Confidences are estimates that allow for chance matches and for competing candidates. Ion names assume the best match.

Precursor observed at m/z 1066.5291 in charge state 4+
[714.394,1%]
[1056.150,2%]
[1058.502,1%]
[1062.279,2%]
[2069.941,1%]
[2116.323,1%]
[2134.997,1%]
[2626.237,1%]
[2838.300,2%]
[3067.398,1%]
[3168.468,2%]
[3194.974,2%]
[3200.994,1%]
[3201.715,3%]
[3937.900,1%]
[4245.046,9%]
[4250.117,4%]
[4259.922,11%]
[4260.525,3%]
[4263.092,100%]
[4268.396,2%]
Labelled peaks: y(24) at 2626.237; y(26) +PD at 2838.300; p-NH3^4 at 1062.279; p at 4263.092
Rank 1: TNLDKLAQVLTNNPDTNINIYGHTDGKGSDAYNQTLSEK - 0.60; something else - 0.40
Measured neutral mass: 4262.087 Da

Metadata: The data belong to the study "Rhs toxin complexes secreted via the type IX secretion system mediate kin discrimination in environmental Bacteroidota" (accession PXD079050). Sampled organism(s): Chryseobacterium nematophagum. Conditions of this sample: material: culture supernatant (secreted proteins); time: overnight culture; extract: TCA precipitation. Digestion: trypsin. Spectra from timsTOF HT.